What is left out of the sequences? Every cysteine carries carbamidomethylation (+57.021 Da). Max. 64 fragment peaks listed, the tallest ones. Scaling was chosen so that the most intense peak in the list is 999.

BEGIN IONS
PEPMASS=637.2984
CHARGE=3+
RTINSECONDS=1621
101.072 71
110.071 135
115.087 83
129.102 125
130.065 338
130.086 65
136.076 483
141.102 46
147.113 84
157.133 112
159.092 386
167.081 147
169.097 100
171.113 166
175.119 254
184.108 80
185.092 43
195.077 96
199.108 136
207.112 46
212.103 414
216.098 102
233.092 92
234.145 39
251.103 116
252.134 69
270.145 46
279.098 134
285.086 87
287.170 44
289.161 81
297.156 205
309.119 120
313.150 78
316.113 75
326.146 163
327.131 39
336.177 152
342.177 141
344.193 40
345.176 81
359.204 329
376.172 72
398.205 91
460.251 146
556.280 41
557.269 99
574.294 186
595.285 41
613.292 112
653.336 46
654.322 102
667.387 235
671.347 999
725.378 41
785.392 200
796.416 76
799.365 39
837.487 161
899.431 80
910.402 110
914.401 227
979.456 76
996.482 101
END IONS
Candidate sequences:
1. TPAQSGAWDPNNPNTPSR | 0.99
Formula: C80H120N26O29; Calculated mass: 1908.8715 Da; Error: +1.0 ppm; Matched intensity: 64%; Bonds covered: 13 of 17
Fragment ions:
* 101.072 = Q immonium
* 141.102 = internal-PA-CO
* 159.092 = W immonium
* 167.081 = internal-PS-H2O
* 169.097 = internal-PA
* 171.113 = a2
* 175.119 = y1
* 184.108 = internal-PN-CO
* 185.092 = internal-PS
* 199.108 = b2
* 212.103 = internal-PN
* 216.098 = internal-QS
* 252.134 = b3-H2O
* 270.145 = b3
* 297.156 = internal-PAQ
* 313.150 = internal-PNT
* 326.146 = internal-PNN
* 327.131 = internal-DPN
* 336.177 = y6^2+
* 342.177 = y3-NH3
* 359.204 = y3
* 398.205 = b4
* 460.251 = y4
* 556.280 = y5-H2O
* 557.269 = y5-NH3
* 574.294 = y5
* 595.285 = b7-H2O
* 613.292 = b7
* 653.336 = y6-H2O
* 654.322 = y6-NH3
* 671.347 = y6
* 785.392 = y7
* 799.365 = b8
* 899.431 = y8
* 914.401 = b9
* 979.456 = y9-NH3
* 996.482 = y9

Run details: The biological source of the sample is Homo sapiens. Recorded for this sample: strain: primary human umbilical vein endothelial cells (HUVEC); material: cells; extract: nuclear protein fraction; treatment: untreated control; method: Q Exactive, data-dependent label-free. Proteins were proteolysed with trypsin. Fragmentation used: HCD.